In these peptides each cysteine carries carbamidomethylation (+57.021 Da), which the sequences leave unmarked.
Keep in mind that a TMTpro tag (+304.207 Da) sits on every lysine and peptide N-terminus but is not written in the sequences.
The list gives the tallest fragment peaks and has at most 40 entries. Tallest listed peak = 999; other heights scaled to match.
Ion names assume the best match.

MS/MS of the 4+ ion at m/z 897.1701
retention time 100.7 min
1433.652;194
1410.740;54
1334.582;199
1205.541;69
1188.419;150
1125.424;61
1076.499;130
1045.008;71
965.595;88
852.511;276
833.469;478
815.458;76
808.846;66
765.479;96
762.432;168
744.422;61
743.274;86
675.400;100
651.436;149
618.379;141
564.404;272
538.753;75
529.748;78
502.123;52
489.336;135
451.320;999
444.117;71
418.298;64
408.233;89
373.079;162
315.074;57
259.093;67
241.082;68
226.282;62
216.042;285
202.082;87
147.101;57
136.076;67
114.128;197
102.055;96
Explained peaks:
| m/z | ion |
|---|---|
| 451.32 | y1 |
| 564.40 | y2 |
| 651.44 | y3 |
| 765.48 | y4 |
| 852.51 | y5 |
| 965.60 | y6 |
| 1410.74 | y10 |
| 418.30 | b1 |
| 489.34 | b2 |
| 618.38 | b3 |
| 675.40 | b4 |
| 762.43 | b5 |
| 833.47 | b6 |
| 1076.50 | b7 |
| 1205.54 | b8 |
| 1334.58 | b9 |
| 1433.65 | b10 |
| 744.42 | b5-18 |
| 815.46 | b6-18 |
| 202.08 | internal SN |
| 241.08 | internal EE-18 |
| 259.09 | internal EE |
| 315.07 | internal AY[Phospho] |
| 373.08 | internal Y[Phospho]E |
| 444.12 | internal AY[Phospho]E |
| 502.12 | internal Y[Phospho]EE |
| 743.27 | internal PTSM[Oxidation]M[Oxidation]Y |
| 102.06 | imm(E) |
| 136.08 | imm(Y) |
| 216.04 | imm(Y(ph)) |
Match: LAEGSAY[Phospho]EEVPTSM[Oxidation]M[Oxidation]YSENDISNSIK
P(correct): 0.99
Mods: phosphorylation on Y7, oxidation on M14 and oxidation on M15
Share of listed intensity explained: 84%
Bond coverage: 17 of 25
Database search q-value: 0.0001
Species: Homo sapiens
Residues whose order the peaks leave open: P11-Y16, S17-D20

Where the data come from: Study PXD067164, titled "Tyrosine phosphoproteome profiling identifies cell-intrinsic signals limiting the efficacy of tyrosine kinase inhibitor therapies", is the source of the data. Source organism: Homo sapiens. The sample: material: cultured cancer cells; medium: RPMI-1640 with 10% FBS; extract: phosphotyrosine peptide immunoprecipitation then Fe-NTA enrichment. The digest was prepared with trypsin. Run on Orbitrap Exploris 480, fragmented with HCD.